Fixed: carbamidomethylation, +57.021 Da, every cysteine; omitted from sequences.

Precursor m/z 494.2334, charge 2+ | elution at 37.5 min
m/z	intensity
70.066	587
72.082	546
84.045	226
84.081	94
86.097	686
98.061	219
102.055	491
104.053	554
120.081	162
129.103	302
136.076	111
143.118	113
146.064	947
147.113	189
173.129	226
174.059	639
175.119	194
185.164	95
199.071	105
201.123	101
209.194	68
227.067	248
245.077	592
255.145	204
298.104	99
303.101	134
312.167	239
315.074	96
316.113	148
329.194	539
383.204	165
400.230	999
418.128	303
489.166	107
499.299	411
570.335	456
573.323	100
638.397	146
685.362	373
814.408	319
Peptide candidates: {"(ac)-MEDAVAGPR": 0.99}
PTMs: acetylation on the N-terminus; Calculated monoisotopic mass: 986.4491 Da; Mass error: +3.2 ppm; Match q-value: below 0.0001; Source protein: Calcipressin-1 (CLIC2, A0ABI7Y1C5); Protein's organism: Felis catus
Labelled peaks: y1 (175.12), y3 (329.19), y4 (400.23), y5 (499.30), y6 (570.34), y7 (685.36), y8 (814.41), b1 (174.06), b2 (303.10), b3 (418.13), b4 (489.17), y2-NH3 (255.15), y3-NH3 (312.17), y4-NH3 (383.20), a1 (146.06), int(ED-H2O) (227.07), int(ED) (245.08), int(EDA-H2O) (298.10), int(EDA) (316.11), immonium P (70.07), immonium V (72.08), immonium E-H2O (84.05), immonium E (102.06), immonium M (104.05)

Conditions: Source species: Felis catus. Conditions of this sample: material: brain tissue; health: healthy. The protease used was trypsin. Fragmentation by HCD; spectra measured on Q Exactive HF.